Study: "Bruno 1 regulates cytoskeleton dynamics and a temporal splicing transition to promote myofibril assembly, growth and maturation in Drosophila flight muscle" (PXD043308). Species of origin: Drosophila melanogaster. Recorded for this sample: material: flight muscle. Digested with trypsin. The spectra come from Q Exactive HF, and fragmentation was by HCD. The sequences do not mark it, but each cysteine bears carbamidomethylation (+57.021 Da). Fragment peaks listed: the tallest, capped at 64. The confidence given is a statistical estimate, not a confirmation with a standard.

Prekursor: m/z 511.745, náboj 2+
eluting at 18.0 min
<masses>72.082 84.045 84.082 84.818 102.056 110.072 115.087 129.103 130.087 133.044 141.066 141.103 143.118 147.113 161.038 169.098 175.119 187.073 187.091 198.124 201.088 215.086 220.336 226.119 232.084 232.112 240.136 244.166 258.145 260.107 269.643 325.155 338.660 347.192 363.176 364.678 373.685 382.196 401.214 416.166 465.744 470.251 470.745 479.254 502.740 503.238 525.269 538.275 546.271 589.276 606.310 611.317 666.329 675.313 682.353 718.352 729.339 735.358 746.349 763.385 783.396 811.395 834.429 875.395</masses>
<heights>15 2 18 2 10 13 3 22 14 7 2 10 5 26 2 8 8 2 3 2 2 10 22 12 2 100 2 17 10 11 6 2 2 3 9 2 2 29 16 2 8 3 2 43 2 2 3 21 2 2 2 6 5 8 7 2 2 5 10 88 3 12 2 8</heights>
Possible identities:
* CVPQHPER (0.99)
Modified residues: only the fixed ones
Monoisotopic mass: 1021.4763 Da
Intensity explained: 54%
Cleavages seen: 5 of 7
From protein: Large ribosomal subunit protein eL33 (RpL35A, Q9VNB9)
Location: 103-110
Neutral mass: 1021.475 Da
Order not shown by the fragments: C1-V2, P6-E7
Marked peaks: 72.082 is immonium V | 84.045 is immonium E-H2O | 102.056 is immonium E | 110.072 is immonium H | 133.044 is a1 | 175.119 is y1 | 198.124 is internal-PQ-CO | 226.119 is internal-PQ | 232.112 is a2 | 260.107 is b2 | 269.643 is y4++ | 325.155 is y5-NH3++ | 363.176 is internal-PQH | 373.685 is y6-NH3++ | 382.196 is y6++ | 401.214 is y3 | 502.740 is precursor-H2O++ | 503.238 is precursor-NH3++ | 538.275 is y4 | 589.276 is internal-PQHPE | 666.329 is y5 | 763.385 is y6